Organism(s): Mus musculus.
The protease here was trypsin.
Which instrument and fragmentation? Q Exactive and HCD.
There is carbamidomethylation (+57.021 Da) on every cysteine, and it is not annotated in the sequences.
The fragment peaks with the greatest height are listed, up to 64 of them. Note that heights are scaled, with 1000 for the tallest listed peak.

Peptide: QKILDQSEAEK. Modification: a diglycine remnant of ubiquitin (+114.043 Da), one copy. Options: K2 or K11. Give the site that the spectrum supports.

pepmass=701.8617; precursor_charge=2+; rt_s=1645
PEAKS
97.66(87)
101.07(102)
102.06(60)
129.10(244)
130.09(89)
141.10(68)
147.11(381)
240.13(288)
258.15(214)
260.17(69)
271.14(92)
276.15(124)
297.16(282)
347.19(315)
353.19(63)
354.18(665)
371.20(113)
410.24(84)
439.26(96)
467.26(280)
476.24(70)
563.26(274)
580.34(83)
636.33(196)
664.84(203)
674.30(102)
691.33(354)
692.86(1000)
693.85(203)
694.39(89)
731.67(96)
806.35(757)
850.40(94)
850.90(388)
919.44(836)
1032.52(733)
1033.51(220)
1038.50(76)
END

The residue carrying it is K2: QK[GG]ILDQSEAEK. The evidence from y7+ at 806.35, y8+ at 919.44 and y9+ at 1032.52 fits K2 and not K11.

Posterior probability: 99%
Identified fragments: 101.07 -> a1+, 102.06 -> imm. E, 129.10 -> y1-H2O+, 130.09 -> y1-NH3+, 147.11 -> y1+, 258.15 -> y2-H2O+, 276.15 -> y2+, 347.19 -> y3+, 353.19 -> b2-H2O+, 354.18 -> b2-NH3+, 371.20 -> b2+, 467.26 -> b3-NH3+, 476.24 -> y4+, 563.26 -> y5+, 580.34 -> b4-NH3+, 674.30 -> y6-NH3+, 691.33 -> y6+, 692.86 -> p-H2O++, 694.39 -> b5-H2O+, 806.35 -> y7+, 919.44 -> y8+, 1032.52 -> y9+, 1038.50 -> b8-H2O+